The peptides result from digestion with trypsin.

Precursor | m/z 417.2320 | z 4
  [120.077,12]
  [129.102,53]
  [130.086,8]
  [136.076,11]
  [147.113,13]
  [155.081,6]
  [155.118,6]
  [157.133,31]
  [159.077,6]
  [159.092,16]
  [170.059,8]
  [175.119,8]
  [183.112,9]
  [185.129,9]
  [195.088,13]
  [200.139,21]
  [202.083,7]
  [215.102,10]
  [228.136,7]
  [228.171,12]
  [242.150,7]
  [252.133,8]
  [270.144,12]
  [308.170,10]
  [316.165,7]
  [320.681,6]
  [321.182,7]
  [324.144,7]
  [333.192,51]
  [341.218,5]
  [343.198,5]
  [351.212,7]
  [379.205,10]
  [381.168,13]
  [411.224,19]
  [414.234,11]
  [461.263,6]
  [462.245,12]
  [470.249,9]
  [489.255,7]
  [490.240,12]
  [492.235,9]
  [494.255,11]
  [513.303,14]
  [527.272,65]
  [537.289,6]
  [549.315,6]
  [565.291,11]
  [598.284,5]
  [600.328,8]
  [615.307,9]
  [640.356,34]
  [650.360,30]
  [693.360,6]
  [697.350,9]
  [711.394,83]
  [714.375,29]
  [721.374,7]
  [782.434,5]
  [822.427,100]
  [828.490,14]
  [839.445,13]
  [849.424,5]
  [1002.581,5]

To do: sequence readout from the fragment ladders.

With a charge of 4+, the precursor at m/z 417.2320 amounts to 1664.899 Da as a neutral molecule.

We read the y series from the C-terminus, starting from water plus a proton (19.018):
y1 147.113: +128.095 = K
y2 333.192: +186.079 = W
y3 470.249: +137.057 = H
y4 527.272: +57.023 = G
y5 640.356: +113.084 = L/I
y6 711.394: +71.038 = A
y7 839.445: +128.051 = Q
End of the y ladder to MH+: 826.46 = unidentified residues

b series, read from the N-terminus, beginning at a proton (1.007):
b2 228.171: +227.164 = a gap that may be K + V (this step gives no order)
b(n) 513.303: +285.132 = a gap that may be E + R, or V + W (this step gives no order)
b(n) 600.328: +87.025 = S
b(n) 714.375: +114.047 = N

The complement of y 839.445 lies 113.09 from b 714.375: L/I

Partial sequence: {227.164}{285.132}SNLQALGHWK. Mass does not tell L from I, so L stands for either.

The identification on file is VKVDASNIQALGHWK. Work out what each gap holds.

227.164 Da is VK, whose residues add up to 227.163.
285.132 Da is VDA, whose residues add up to 285.132.
Its calculated mass is 1664.900 Da, and the precursor gives 1664.899.

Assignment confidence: 0.99
Peaks accounted for: [(129.102, "y1-H2O"), (130.086, "y1-NH3"), (147.113, "y1"), (155.118, "b3-H2O++"), (157.133, "internal AL-CO"), (159.077, "internal AS"), (159.092, "Imm-W"), (185.129, "internal AL"), (195.088, "internal GH"), (200.139, "internal NI-CO"), (202.083, "internal SN"), (215.102, "internal VD"), (228.136, "internal NI"), (228.171, "b2"), (242.150, "internal IQ"), (308.170, "internal LGH"), (316.165, "y2-NH3"), (320.681, "y5++"), (324.144, "internal HW"), (333.192, "y2"), (343.198, "internal KVD"), (379.205, "internal ALGH"), (381.168, "internal GHW"), (414.234, "b8++"), (470.249, "y3"), (513.303, "b5"), (527.272, "y4"), (600.328, "b6"), (640.356, "y5"), (697.350, "b7-NH3"), (711.394, "y6"), (714.375, "b7"), (822.427, "y7-NH3"), (839.445, "y7")]